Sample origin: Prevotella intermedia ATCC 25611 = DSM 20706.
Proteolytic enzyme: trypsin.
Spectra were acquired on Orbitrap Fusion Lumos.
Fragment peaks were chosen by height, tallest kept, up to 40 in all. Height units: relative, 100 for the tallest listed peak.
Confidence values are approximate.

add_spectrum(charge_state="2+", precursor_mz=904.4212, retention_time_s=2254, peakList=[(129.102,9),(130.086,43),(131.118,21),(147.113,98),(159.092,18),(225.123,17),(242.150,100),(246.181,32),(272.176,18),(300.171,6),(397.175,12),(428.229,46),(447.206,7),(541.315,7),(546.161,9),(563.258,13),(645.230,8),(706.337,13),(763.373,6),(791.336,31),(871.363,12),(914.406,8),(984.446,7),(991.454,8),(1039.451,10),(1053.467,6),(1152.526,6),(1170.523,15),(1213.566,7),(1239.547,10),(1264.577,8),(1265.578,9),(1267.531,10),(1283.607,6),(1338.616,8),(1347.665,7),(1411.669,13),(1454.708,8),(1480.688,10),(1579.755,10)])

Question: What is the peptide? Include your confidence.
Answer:
1. LQWIM[Oxidation]ESIHEQC[Trioxidation]VK | fairly confident

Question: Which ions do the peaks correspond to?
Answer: y1-H2O (129.102) | y1-NH3 (130.086) | y1 (147.113) | immonium W (159.092) | b2-NH3 (225.123) | b2 (242.150) | y2 (246.181) | int WI-CO (272.176) | int WI (300.171) | y3 (397.175) | b3 (428.229) | int WIM[Oxidation] (447.206) | b4 (541.315) | int HEQC[Trioxidation] (546.161) | b11^2 (706.337) | y6 (791.336) | y8 (991.454) | y10 (1267.531) | b10 (1283.607) | b11-CH4SO (1347.665) | b11 (1411.669)